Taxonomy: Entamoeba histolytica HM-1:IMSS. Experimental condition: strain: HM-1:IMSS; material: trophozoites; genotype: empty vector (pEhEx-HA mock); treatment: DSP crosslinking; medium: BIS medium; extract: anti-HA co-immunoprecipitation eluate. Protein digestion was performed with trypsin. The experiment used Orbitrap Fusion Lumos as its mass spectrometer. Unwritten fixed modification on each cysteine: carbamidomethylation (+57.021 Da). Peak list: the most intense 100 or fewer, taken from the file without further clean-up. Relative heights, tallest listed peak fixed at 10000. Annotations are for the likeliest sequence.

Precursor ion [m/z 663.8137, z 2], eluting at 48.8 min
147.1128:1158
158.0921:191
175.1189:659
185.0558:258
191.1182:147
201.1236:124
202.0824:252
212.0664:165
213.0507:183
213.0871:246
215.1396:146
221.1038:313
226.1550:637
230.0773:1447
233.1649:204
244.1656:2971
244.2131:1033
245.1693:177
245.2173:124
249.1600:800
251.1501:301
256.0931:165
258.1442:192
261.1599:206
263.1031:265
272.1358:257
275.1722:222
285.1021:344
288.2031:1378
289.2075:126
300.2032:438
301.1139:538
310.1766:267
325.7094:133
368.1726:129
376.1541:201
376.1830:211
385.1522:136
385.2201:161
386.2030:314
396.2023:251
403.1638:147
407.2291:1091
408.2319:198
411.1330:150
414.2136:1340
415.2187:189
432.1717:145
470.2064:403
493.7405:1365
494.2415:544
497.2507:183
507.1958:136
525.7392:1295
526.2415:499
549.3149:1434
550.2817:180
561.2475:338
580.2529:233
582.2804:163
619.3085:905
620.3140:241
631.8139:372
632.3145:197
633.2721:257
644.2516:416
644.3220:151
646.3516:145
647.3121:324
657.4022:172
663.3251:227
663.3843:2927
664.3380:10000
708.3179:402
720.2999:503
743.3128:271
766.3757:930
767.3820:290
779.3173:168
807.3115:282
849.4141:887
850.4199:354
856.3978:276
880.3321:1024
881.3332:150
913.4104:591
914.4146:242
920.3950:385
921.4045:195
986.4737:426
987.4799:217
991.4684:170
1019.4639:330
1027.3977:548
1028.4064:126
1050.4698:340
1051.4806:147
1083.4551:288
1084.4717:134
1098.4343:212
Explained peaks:
mz,ion
147.11,y1
244.17,y2
407.23,y3
619.31,y5
766.38,y6
913.41,y7
1050.47,y8
525.74,y8^2+
582.28,y9^2+
414.21,b3
561.25,b4
708.32,b5
920.40,b7
1083.46,b8
226.16,y2-18
849.41,y7-64
986.47,y8-64
493.74,y8-64^2+
550.28,y9-64^2+
396.20,b3-18
497.25,b4-64
644.32,b5-64
856.40,b7-64
1019.46,b8-64
249.16,a2
631.81,p-64^2+
432.17,int HM[Oxidation]F
245.17,y2 13C
408.23,y3 13C
415.22,b3 13C
494.24,y8-64^2+ 13C
526.24,y8^2+ 13C
620.31,y5 13C
632.31,p-64^2+ 13C
767.38,y6 13C
850.42,y7-64 13C
914.41,y7 13C
921.40,b7 13C
987.48,y8-64 13C
1051.48,y8 13C
Sequence: YLHM[Oxidation]FPDYPK [0.99]
Molecular formula: C64H87N13O16S; Intensity explained: 40%; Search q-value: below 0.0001; Protein's organism: Entamoeba histolytica; Neutral mass: 1325.613 Da; Residues whose order the peaks leave open: P6-D7